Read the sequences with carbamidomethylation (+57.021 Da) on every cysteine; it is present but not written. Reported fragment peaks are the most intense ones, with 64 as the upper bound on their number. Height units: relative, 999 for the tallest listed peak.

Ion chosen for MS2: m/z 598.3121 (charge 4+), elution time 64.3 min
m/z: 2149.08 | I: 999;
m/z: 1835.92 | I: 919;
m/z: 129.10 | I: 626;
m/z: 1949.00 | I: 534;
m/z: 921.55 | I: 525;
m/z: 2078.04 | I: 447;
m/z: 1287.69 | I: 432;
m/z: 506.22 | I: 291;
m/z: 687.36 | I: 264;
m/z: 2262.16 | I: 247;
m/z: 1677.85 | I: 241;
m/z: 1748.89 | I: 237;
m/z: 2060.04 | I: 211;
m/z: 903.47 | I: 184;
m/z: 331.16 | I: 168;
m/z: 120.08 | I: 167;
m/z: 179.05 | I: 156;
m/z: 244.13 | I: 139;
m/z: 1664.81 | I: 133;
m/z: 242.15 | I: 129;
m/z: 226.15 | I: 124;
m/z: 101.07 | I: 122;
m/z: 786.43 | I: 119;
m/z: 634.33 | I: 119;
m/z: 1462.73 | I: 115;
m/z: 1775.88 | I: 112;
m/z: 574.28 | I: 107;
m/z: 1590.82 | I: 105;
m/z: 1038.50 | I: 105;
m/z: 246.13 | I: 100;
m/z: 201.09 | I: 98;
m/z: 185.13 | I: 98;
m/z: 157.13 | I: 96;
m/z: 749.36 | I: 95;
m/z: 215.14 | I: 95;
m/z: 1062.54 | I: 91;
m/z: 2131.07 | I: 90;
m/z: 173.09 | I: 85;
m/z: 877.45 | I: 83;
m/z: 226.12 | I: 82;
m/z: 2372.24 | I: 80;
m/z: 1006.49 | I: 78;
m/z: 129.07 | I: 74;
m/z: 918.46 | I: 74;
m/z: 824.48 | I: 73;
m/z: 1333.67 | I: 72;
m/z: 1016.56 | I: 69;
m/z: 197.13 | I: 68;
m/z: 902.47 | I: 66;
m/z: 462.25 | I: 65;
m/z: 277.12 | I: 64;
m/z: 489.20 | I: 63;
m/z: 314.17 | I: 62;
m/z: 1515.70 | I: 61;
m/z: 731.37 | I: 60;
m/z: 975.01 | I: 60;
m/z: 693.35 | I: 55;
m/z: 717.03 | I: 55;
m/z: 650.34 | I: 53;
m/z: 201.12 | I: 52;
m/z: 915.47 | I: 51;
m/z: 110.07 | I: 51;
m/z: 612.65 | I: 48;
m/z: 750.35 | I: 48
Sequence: GALAEISASKEAQKEKDTAGVMR
How sure: very strong
Also possible: none close
PTMs: none
Formula: C99H172N30O36S
Theoretical neutral mass: 2389.2271 Da
Error: -3.3 ppm
Explained intensity: 56%
Backbone bonds with an ion: 14 of 22
Protein: Protein phosphatase 1 regulatory subunit 12A (Ppp1r12a, Q9DBR7)
Assigned peaks: 101.07 is a2; 129.07 is b2; 157.13 is int. AL-CO; 173.09 is int. TA; 185.13 is int. AL; 201.09 is int. AE; 201.12 is int. IS; 242.15 is b3; 244.13 is int. KD; 314.17 is int. LAE; 462.25 is y4; 612.65 is y17^3; 634.33 is y6; 650.34 is y18^3; 693.35 is y19^3; 717.03 is y20^3; 749.36 is y7; 877.45 is y8; 918.46 is y17^2; 975.01 is y18^2; 1006.49 is y9; 1462.73 is y13; 1590.82 is y14; 1677.85 is y15; 1748.89 is y16; 1835.92 is y17; 1949.00 is y18; 2060.04 is y19-H2O; 2078.04 is y19; 2131.07 is y20-H2O; 2149.08 is y20; 2262.16 is y21

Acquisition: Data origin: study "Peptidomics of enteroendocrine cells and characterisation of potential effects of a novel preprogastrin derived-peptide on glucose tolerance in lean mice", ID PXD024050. The sample was taken from Mus musculus. Protease digestion: not performed. MS/MS acquired on Q Exactive.